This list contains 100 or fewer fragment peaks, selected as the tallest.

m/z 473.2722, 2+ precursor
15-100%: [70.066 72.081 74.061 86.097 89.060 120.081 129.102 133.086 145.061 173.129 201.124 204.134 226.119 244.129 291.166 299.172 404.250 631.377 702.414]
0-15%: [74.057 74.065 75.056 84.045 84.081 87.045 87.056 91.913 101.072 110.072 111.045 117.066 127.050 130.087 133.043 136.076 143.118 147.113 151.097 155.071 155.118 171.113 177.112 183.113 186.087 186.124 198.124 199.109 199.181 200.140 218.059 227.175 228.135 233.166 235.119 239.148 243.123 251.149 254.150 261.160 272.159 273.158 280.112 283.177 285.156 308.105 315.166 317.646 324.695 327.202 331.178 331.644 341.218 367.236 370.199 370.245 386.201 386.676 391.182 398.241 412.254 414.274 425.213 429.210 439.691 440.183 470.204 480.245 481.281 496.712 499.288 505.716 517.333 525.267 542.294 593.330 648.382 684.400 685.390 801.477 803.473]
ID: (+43.01)-TVANLLSGK (secure)
Mass error: +0.8 ppm | Cleavages seen: 8 of 8 | Residues the ladder does not order: none
Ion assignments: 72.081 Imm-V, 74.061 Imm-T, 84.081 Imm-K-17, 86.097 Imm-L/I, 87.056 Imm-N, 117.066 a1, 129.102 y1-18, 130.087 y1-17, 143.118 internal VA-28, 145.061 b1, 147.113 y1, 171.113 internal VA, 173.129 internal LS-28, 183.113 internal LS-18, 186.087 internal AN, 186.124 y2-18, 199.181 internal LL-28, 200.140 internal NL-28, 201.124 internal LS, 204.134 y2, 226.119 b2-18, 227.175 internal LL, 228.135 internal NL, 244.129 b2, 273.158 y3-18, 285.156 internal VAN, 291.166 y3, 299.172 internal ANL, 315.166 b3, 341.218 internal NLL, 398.241 internal VANL, 404.250 y4, 412.254 internal ANLL, 429.210 b4, 517.333 y5, 525.267 b5-17, 542.294 b5, 631.377 y6, 684.400 y7-18, 685.390 y7-17, 702.414 y7, 801.477 y8

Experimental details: The sample is from Homo sapiens. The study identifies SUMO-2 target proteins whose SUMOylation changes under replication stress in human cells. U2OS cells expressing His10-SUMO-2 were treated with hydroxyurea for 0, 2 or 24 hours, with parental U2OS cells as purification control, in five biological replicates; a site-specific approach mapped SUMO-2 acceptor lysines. Sample details: strain: U2OS; treatment: untreated; time: 0 h; extract: His10-SUMO-2 conjugate purification (denaturing). Digestion: trypsin. Fragmentation method: HCD.